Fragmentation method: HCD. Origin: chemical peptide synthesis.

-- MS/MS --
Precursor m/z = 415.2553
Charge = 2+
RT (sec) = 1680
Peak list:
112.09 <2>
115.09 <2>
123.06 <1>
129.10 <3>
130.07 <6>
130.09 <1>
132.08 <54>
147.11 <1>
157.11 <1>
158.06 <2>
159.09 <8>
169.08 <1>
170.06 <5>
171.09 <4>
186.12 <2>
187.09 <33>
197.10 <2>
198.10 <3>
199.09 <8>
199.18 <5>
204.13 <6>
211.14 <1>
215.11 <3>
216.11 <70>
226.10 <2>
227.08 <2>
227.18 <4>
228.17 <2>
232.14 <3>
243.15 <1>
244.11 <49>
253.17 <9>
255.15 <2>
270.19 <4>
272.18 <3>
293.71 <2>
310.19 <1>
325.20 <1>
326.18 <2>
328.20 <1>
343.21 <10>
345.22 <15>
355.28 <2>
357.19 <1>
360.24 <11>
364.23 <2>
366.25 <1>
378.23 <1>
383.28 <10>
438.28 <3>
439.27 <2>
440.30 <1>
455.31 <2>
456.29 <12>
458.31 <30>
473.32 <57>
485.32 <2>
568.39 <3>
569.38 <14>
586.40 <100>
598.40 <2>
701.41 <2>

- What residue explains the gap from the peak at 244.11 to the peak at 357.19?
  gap=113.08; residue=leucine or isoleucine (L/I); residue mass=113.08

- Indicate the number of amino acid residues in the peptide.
  The peptide has 7 residues.

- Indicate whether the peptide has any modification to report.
  No, none.

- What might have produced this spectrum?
  GWILRGK
Certainty: confident

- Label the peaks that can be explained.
  112.09 is Imm-R-NH3, 129.10 is y1-H2O, 130.09 is y1-NH3, 147.11 is y1, 159.09 is Imm-W, 186.12 is y2-H2O, 199.18 is internal IL-CO, 204.13 is y2, 216.11 is a2, 226.10 is b2-H2O, 227.18 is internal IL, 244.11 is b2, 270.19 is internal LR, 293.71 is y5^2, 343.21 is y3-NH3, 357.19 is b3, 360.24 is y3, 378.23 is y6-NH3^2, 383.28 is internal ILR, 440.30 is internal ILRG, 455.31 is y4-H2O, 456.29 is y4-NH3, 473.32 is y4, 569.38 is y5-NH3, 586.40 is y5

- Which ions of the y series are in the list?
  y1, y2, y3, y4 and y5.

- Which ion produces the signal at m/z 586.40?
  m/z 586.40 is y5: the last 5 residues (ILRGK), charge 1+.

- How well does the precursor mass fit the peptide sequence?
  Taking 415.2558 as the calculated m/z, the error equals -1.2 ppm.